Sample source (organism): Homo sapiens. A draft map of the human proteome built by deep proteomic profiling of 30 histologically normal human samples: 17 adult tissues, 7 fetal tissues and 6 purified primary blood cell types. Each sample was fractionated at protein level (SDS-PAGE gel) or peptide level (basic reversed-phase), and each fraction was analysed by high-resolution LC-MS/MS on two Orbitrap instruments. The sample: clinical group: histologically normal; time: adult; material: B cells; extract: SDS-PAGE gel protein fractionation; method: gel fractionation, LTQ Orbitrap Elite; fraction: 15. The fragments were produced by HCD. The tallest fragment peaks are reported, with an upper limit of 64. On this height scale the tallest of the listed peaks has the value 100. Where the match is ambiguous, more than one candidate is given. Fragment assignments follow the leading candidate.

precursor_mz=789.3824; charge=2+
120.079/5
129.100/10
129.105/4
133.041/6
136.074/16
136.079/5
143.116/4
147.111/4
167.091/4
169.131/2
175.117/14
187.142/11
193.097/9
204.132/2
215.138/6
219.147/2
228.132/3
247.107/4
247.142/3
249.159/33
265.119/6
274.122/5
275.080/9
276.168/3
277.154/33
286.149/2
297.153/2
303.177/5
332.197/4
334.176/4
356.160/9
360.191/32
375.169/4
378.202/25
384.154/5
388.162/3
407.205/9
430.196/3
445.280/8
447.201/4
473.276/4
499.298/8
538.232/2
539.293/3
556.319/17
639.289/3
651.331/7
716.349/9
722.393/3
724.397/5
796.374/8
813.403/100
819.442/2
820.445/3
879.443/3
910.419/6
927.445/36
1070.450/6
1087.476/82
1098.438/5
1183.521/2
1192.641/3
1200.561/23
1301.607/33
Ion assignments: y7 = 813.40; y9 = 1087.48; y8 = 927.45; a2 = 249.16; y11 = 1301.61; b2 = 277.15; b3-H2O = 360.19; b3 = 378.20; y10 = 1200.56; y5 = 556.32; Y immonium = 136.07; y1 = 175.12; int(TI-CO) = 187.14; int(C[+57.0215]N) = 275.08; y7²⁺ = 407.21; y6 = 716.35; y7-NH3 = 796.37; y4 = 499.30; y9-NH3 = 1070.45; int(TI) = 215.14; C(cam) immonium = 133.04; y8-NH3 = 910.42; int(YT) = 265.12; int(IC[+57.0215]) = 274.12; y2 = 303.18; b4-H2O = 473.28; int(YT-H2O) = 247.11; int(TIC[+57.0215]) = 375.17; int(VQ) = 228.13; y5-NH3 = 539.29; int(IC[+57.0215]N) = 388.16; int(PC[+57.0215]GPVQ) = 639.29; y2-NH3 = 286.15; int(YTIC[+57.0215]) = 538.23
Peptide candidates: {"LYTIC[+57.0215]NPC[+57.0215]GPVQR": "secure, 99%"}
Calculated monoisotopic mass: 1576.7490 Da; Error: +0.8 ppm; Bonds covered: 10 of 12; From protein: Heterogeneous nuclear ribonucleoprotein L (HNRNPL, P14866); Location: 211-223; Species: Homo sapiens; Precursor neutral mass: 1576.750 Da; Residues whose order the peaks leave open: L1-Y2, P10-V11